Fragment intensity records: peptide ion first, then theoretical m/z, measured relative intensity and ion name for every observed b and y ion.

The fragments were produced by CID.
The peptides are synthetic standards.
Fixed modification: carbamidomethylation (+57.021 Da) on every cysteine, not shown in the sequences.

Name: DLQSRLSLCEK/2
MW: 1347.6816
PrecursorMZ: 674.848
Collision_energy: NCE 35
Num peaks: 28
229.118 18 b2+
276.155 42 y2+
300.659 12 b5++
357.177 14 b3+
357.201 14 b6++
375.197 6 y6++
400.717 22 b7++
436.186 144 y3+
444.209 12 b4+
453.247 6 y7++
457.259 15 b8++
496.763 17 y8++
537.274 32 b9++
549.270 94 y4+
560.793 137 y9++
600.310 132 b5+
601.795 50 b10++
617.335 999 y10++
636.302 148 y5+
713.394 66 b6+
749.386 69 y6+
800.426 113 b7+
905.487 20 y7+
913.510 254 b8+
992.519 101 y8+
1073.541 161 b9+
1120.578 37 y9+
1202.583 231 b10+

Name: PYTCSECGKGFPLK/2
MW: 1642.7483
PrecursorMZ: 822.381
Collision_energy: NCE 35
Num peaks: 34
260.197 25 y2+
261.123 68 b2+
357.250 485 y3+
362.171 100 b3+
453.747 9 y8++
504.318 142 y4+
518.268 20 y9++
522.202 69 b4+
542.215 18 b9++
561.340 395 y5+
570.726 18 b10++
609.234 41 b5+
641.800 65 y11++
644.260 35 b11++
689.434 75 y6+
692.323 999 y12++
692.787 999 b12++
738.276 154 b6+
746.456 197 y7+
749.329 194 b13++
773.855 341 y13++
898.307 56 b7+
906.487 324 y8+
955.328 15 b8+
1035.529 176 y9+
1083.423 302 b9+
1122.561 323 y10+
1140.445 91 b10+
1282.592 186 y11+
1287.513 747 b11+
1383.640 218 y12+
1384.566 199 b12+
1497.650 55 b13+
1546.703 11 y13+

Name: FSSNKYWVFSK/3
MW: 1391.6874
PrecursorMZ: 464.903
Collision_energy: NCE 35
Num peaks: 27
147.113 7 y1+
191.110 3 y3++
234.145 19 y2+
235.108 100 b2+
240.644 17 y4++
282.642 3 b5++
333.684 20 y5++
364.174 21 b6++
381.213 114 y3+
415.216 43 y6++
436.183 24 b4+
457.214 38 b7++
479.263 12 y7++
480.282 102 y4+
506.748 14 b8++
536.285 47 y8++
564.278 16 b5+
579.801 999 y9++
580.282 999 b9++
623.317 633 y10++
623.798 633 b10++
666.361 70 y5+
727.341 48 b6+
829.424 25 y6+
913.420 15 b7+
957.519 3 y7+
1012.489 5 b8+

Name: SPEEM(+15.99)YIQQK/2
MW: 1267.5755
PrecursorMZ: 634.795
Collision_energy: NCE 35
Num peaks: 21
185.092 45 b2+
275.171 198 y2+
314.135 163 b3+
340.192 1 y5++
403.230 548 y3+
413.710 23 y6++
443.177 232 b4+
478.231 16 y7++
516.314 497 y4+
542.753 59 y8++
590.213 248 b5+
591.279 999 y9++
679.377 619 y5+
753.276 262 b6+
826.413 557 y6+
866.360 678 b7+
955.455 569 y7+
994.419 303 b8+
1084.498 333 y8+
1122.477 217 b9+
1181.551 5 y9+

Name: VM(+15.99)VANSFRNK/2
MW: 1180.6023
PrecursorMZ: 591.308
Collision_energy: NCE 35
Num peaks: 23
247.111 467 b2+
261.156 78 y2+
326.182 7 y5++
346.180 336 b3+
383.204 33 y6++
417.217 317 b4+
417.257 317 y3+
418.722 87 y7++
461.234 32 b8++
468.257 381 y8++
518.256 155 b9++
531.260 88 b5+
541.774 663 y9++
564.325 303 y4+
618.292 39 b6+
651.357 331 y5+
765.360 646 b7+
765.400 646 y6+
836.437 802 y7+
921.461 171 b8+
935.506 999 y8+
1035.504 181 b9+
1082.541 13 y9+

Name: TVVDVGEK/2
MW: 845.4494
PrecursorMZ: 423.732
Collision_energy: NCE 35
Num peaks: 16
147.113 2 y1+
201.123 304 b2+
274.140 1 y5++
276.155 2 y2+
300.192 17 b3+
323.674 10 y6++
333.177 9 y3+
373.208 2 y7++
415.219 80 b4+
432.245 17 y4+
514.287 4 b5+
547.272 59 y5+
571.309 1 b6+
646.341 999 y6+
700.351 3 b7+
745.409 7 y7+

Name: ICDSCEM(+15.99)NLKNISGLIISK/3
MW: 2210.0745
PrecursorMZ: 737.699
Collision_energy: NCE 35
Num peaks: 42
234.145 5 y2+
274.122 55 b2+
287.202 4 y5++
347.229 12 y3+
359.229 5 y7++
389.149 27 b3+
460.313 20 y4+
476.181 16 b4+
536.840 40 y10++
573.397 19 y5+
593.382 8 y11++
630.419 43 y6+
634.259 14 b10++
636.212 19 b5+
650.403 35 y12++
691.281 47 b11++
717.451 208 y7+
723.921 57 y13++
747.823 11 b12++
765.254 14 b6+
788.442 40 y14++
819.850 14 b14++
830.535 27 y8+
868.458 57 y15++
876.392 25 b15++
911.974 210 y16++
912.290 210 b7+
932.934 18 b16++
944.578 50 y9+
969.487 999 y17++
989.476 12 b17++
1026.333 11 b8+
1032.992 14 b18++
1072.672 7 y10+
1139.417 21 b9+
1185.757 3 y11+
1267.512 3 b10+
1299.799 1 y12+
1381.554 1 b11+
1446.835 2 y13+
1494.639 1 b12+
1638.692 1 b14+